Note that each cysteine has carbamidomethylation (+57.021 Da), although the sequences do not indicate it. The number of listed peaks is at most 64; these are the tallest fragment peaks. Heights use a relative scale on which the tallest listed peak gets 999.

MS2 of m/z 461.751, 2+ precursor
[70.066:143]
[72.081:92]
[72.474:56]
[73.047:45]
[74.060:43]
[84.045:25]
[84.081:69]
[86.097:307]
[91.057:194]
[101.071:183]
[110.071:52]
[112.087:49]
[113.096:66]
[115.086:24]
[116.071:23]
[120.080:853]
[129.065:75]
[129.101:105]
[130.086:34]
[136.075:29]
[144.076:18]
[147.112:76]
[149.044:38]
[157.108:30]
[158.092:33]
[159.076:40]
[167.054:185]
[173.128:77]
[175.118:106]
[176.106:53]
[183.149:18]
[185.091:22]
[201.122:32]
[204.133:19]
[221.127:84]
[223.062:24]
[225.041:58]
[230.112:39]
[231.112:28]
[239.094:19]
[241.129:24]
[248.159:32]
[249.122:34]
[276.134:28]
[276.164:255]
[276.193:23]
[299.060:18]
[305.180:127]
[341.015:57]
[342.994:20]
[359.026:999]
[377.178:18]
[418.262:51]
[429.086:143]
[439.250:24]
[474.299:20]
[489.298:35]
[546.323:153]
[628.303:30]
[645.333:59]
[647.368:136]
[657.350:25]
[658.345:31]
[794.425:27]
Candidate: GAFTGAIGTK
Match confidence: 0.99
Mods: none | Molecular formula: C41H67N11O13 | Calculated monoisotopic mass: 921.4920 Da | Backbone bonds with an ion: 8 of 9 | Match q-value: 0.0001 | Species: Nitrospira moscoviensis
Matched peaks:
[70.066:143] = ?
[72.081:92] = ?
[72.474:56] = ?
[73.047:45] = ?
[74.060:43] = imm T
[84.045:25] = ?
[84.081:69] = imm K-NH3
[86.097:307] = imm L/I
[91.057:194] = ?
[101.071:183] = a2
[110.071:52] = ?
[112.087:49] = ?
[113.096:66] = ?
[115.086:24] = ?
[116.071:23] = ?
[120.080:853] = imm F
[129.065:75] = b2
[129.101:105] = y1-H2O
[130.086:34] = y1-NH3
[136.075:29] = ?
[144.076:18] = ?
[147.112:76] = y1
[149.044:38] = ?
[157.108:30] = ?
[158.092:33] = ?
[159.076:40] = ?
[167.054:185] = ?
[173.128:77] = ?
[175.118:106] = ?
[176.106:53] = ?
[183.149:18] = ?
[185.091:22] = ?
[201.122:32] = ?
[204.133:19] = ?
[221.127:84] = ?
[223.062:24] = ?
[225.041:58] = ?
[230.112:39] = internal-TGA
[231.112:28] = ?
[239.094:19] = ?
[241.129:24] = ?
[248.159:32] = y2
[249.122:34] = ?
[276.134:28] = b3
[276.164:255] = ?
[276.193:23] = ?
[299.060:18] = ?
[305.180:127] = y3
[341.015:57] = ?
[342.994:20] = ?
[359.026:999] = ?
[377.178:18] = b4
[418.262:51] = y4
[429.086:143] = ?
[439.250:24] = ?
[474.299:20] = ?
[489.298:35] = y5
[546.323:153] = y6
[628.303:30] = ?
[645.333:59] = ?
[647.368:136] = y7
[657.350:25] = ?
[658.345:31] = ?
[794.425:27] = y8

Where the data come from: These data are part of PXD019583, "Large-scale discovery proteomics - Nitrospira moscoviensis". The material is from Nitrospira moscoviensis. The sample: run type: fraction series; strain: M-1; genome: NZ_CP011801.1; material: cells; medium: NOB mineral salts medium with nitrite; setting: membrane bioreactor, steady state; extract: soluble protein fraction, high pH reversed-phase fractionated; fraction: high pH fraction 4. Digestion of the proteins employed trypsin. The mass spectrometer used for acquisition was Q Exactive.